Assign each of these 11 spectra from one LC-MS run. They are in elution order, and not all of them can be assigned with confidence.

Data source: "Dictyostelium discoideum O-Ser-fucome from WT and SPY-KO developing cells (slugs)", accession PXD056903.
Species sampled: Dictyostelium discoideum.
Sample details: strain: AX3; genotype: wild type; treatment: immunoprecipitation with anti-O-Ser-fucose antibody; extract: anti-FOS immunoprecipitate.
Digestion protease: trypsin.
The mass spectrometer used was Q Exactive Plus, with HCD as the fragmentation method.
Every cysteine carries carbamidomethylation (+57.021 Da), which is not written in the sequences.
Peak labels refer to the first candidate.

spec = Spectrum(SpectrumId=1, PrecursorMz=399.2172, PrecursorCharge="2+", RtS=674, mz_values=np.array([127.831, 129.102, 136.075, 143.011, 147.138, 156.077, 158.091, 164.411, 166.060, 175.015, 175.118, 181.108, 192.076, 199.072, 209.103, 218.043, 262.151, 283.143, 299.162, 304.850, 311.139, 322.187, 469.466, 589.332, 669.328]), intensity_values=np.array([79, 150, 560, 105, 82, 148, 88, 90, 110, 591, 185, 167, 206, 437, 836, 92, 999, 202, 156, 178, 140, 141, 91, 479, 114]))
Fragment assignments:
y2	262.151
b2	209.103
y5	589.332
y1	175.118
a2	181.108
b3	322.187
y1-NH3	158.091
Hits:
  AHLVDSR (confidence 0.65)
  anything else (confidence 0.35)

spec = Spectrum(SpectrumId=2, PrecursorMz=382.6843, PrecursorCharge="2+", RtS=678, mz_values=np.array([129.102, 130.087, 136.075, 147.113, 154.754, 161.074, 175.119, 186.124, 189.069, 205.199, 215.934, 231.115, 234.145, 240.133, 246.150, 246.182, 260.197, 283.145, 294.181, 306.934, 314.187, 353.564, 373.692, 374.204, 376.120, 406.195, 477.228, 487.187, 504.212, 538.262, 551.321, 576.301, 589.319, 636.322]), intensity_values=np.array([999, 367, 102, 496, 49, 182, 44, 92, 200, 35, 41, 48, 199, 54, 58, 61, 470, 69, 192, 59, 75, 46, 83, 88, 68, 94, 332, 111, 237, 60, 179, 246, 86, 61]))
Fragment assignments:
y1-H2O	129.102
y1	147.113
y1-NH3	130.087
y5	477.228
y6	576.301
b2	189.069
y2	234.145
a2	161.074
y4	406.195
Hits:
  GMVAGDSK (confidence 0.90)

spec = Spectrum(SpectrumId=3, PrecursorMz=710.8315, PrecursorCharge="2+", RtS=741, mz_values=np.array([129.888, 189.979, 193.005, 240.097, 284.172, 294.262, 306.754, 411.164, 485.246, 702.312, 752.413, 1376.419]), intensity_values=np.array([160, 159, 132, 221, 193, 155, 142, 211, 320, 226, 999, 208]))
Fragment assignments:
y7	752.413
y4	485.246
p-NH3^2	702.312
b2	240.097
b4	411.164
y2	284.172
Hits:
  (pyro)-QQNGNGSPAVNSHK (confidence 0.90)

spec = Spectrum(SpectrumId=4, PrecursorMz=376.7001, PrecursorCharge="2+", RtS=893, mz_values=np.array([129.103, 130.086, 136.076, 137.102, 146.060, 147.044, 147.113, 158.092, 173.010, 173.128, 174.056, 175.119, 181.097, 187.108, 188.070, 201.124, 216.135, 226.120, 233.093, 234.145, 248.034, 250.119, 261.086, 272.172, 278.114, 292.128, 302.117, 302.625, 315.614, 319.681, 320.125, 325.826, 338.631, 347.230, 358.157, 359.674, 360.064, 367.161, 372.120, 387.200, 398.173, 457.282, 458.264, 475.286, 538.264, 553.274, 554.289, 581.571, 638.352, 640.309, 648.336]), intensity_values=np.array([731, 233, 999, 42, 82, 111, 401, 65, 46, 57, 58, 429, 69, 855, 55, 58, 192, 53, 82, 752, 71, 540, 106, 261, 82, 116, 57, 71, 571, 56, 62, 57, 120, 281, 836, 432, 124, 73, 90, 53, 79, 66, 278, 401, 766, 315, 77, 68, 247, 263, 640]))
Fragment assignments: no ion series assigned
Hits: none found

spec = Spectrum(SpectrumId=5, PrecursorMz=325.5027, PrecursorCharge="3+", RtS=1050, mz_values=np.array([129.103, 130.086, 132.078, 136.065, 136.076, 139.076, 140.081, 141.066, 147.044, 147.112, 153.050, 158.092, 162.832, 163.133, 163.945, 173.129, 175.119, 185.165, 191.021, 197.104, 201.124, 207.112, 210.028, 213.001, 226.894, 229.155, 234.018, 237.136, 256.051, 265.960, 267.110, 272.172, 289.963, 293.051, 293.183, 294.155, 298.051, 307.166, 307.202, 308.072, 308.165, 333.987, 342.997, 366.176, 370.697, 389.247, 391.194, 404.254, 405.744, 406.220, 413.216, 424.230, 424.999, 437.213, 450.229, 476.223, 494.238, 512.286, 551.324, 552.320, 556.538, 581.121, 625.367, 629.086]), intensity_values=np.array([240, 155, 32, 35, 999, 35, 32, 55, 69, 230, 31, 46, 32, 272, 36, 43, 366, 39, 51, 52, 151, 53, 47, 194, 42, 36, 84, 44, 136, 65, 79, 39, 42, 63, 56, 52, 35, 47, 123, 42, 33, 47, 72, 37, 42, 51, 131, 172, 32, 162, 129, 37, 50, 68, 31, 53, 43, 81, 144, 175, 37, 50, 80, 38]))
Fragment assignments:
imm Y	136.076
y1-H2O	129.103
y1	147.112
y7^2	406.220
y1-NH3	130.086
y3	413.216
y4	512.286
y5	625.367
y3^2	207.112
y6^2	370.697
VHE internal	366.176
Hits:
  YADIVHEK (confidence 0.90)

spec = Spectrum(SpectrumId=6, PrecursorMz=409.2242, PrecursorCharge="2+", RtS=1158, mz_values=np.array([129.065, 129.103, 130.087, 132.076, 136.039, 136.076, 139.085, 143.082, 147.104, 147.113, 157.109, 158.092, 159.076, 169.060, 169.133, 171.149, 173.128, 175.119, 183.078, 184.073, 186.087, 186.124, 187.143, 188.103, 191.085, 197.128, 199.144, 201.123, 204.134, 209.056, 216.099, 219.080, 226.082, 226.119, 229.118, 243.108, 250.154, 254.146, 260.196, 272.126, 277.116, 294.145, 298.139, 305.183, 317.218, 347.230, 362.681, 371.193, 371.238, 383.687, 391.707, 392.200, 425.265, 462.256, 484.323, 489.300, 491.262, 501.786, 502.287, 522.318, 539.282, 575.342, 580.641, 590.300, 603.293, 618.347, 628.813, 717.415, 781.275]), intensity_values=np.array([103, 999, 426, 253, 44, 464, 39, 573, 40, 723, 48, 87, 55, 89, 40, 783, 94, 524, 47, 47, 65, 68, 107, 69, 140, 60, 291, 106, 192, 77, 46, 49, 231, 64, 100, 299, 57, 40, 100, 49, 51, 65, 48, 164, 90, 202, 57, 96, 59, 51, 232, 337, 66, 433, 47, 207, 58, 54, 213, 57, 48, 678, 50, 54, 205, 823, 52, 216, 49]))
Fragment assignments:
y1-H2O	129.103
y1	147.113
y5	575.342
y4	462.256
y1-NH3	130.087
b2	243.108
b2-NH3	226.082
y3	347.230
y2	260.196
Hits:
  NQLDSIK (confidence 0.45)
  NQIDSIK (confidence 0.45)
  anything else (confidence 0.10)
The I/L forms fit the peaks equally well.

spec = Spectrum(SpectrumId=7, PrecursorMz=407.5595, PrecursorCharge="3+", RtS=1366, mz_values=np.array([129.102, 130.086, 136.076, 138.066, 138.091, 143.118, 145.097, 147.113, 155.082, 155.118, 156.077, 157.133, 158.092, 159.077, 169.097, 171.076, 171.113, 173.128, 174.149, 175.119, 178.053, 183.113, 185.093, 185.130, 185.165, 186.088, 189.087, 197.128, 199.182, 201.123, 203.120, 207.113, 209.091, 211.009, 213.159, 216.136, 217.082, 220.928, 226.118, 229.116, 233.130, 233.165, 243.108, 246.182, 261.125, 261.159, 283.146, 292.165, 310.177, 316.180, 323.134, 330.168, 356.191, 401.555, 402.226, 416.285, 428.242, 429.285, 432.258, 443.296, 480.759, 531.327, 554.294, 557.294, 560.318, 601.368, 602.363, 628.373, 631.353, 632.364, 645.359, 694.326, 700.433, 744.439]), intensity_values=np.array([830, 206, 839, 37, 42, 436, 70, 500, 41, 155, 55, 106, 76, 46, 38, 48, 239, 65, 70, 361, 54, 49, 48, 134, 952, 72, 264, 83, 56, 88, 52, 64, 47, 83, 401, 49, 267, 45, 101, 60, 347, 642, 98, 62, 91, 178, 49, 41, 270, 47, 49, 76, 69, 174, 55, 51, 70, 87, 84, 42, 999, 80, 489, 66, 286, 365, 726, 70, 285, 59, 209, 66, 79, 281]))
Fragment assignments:
y9^2	480.759
y1-H2O	129.102
a2	233.165
y1	147.113
y10^2	554.294
y5	560.318
y6	631.353
y7	744.439
y1-NH3	130.086
b2	261.159
p-H2O^3	401.555
AGN internal	243.108
SEL internal	330.168
y8-H2O^2	428.242
LAGN internal	356.191
y6^2	316.180
Hits:
  LFSELAGNNKK (confidence 0.90)

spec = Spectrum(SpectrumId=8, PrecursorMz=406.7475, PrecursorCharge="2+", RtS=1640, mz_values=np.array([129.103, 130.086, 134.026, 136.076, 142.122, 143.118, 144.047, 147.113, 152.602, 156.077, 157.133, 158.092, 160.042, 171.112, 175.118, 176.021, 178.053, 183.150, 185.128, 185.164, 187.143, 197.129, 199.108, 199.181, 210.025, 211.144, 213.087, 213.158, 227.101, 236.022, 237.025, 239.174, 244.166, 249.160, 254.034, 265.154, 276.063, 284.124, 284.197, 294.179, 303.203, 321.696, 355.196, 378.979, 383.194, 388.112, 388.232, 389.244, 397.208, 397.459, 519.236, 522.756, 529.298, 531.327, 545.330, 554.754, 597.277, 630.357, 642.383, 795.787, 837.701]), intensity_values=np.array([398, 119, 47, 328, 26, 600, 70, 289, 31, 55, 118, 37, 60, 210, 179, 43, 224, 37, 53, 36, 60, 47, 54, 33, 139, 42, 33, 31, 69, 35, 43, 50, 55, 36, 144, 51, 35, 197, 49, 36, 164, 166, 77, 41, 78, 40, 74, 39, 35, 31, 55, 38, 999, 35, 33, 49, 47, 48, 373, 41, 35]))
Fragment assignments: no ion series assigned
Hits: none found

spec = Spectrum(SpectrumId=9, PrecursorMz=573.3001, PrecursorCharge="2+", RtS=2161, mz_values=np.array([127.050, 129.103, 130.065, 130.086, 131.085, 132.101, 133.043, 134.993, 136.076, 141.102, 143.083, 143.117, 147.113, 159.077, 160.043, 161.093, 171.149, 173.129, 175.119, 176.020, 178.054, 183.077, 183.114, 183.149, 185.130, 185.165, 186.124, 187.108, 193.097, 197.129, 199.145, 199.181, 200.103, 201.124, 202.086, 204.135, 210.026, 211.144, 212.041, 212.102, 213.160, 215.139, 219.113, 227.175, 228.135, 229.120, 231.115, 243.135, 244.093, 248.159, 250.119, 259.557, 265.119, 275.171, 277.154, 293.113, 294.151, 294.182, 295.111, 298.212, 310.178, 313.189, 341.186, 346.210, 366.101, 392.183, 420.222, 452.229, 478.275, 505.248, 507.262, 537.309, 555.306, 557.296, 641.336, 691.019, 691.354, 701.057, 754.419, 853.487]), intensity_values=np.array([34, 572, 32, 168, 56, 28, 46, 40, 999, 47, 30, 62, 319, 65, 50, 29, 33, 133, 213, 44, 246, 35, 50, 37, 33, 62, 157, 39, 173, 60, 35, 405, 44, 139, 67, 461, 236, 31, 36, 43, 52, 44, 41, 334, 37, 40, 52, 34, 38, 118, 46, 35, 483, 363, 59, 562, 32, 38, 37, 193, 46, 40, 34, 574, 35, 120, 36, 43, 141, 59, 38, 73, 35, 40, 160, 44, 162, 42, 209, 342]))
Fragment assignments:
imm Y	136.076
y1-H2O	129.103
b2	293.113
a2	265.119
y7	853.487
y1	147.113
y6	754.419
y1-NH3	130.086
y5	641.336
y4	478.275
b3	392.183
y2	248.159
VIYM internal	507.262
Hits:
  YEVIYMVTK (confidence 0.90)

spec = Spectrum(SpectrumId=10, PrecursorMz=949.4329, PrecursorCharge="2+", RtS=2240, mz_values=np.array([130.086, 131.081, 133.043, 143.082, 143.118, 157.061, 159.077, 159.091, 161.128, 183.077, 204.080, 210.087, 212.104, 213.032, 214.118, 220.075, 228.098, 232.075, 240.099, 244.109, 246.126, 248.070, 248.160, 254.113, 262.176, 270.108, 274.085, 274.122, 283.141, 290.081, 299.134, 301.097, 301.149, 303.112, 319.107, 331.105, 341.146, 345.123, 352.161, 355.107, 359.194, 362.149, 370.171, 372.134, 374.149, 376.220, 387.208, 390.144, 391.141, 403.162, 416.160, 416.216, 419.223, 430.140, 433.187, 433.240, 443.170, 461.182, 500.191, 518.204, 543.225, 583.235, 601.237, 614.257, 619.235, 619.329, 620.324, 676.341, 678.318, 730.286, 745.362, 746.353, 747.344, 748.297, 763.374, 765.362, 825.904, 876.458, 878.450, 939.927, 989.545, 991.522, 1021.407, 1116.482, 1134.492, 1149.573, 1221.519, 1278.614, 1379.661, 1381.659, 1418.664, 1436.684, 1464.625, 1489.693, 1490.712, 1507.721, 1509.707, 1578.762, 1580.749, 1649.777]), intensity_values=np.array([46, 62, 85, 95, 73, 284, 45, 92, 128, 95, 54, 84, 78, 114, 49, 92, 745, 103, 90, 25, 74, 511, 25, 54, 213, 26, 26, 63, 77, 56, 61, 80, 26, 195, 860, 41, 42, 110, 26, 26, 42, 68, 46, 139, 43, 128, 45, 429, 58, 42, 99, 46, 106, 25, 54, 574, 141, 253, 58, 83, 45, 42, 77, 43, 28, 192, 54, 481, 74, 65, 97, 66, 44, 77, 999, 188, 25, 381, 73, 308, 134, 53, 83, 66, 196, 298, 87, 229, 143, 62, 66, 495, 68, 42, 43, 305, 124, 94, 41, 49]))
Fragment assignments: no ion series assigned
Hits: no peptide assigned

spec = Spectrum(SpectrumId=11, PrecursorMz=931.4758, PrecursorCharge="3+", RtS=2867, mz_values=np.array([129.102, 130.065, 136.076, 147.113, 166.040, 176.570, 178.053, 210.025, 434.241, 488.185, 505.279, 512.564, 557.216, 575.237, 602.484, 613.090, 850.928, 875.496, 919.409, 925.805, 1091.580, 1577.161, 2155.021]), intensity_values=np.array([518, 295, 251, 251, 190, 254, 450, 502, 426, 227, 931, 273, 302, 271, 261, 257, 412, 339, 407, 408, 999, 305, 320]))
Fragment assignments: no ion series assigned
Hits: none found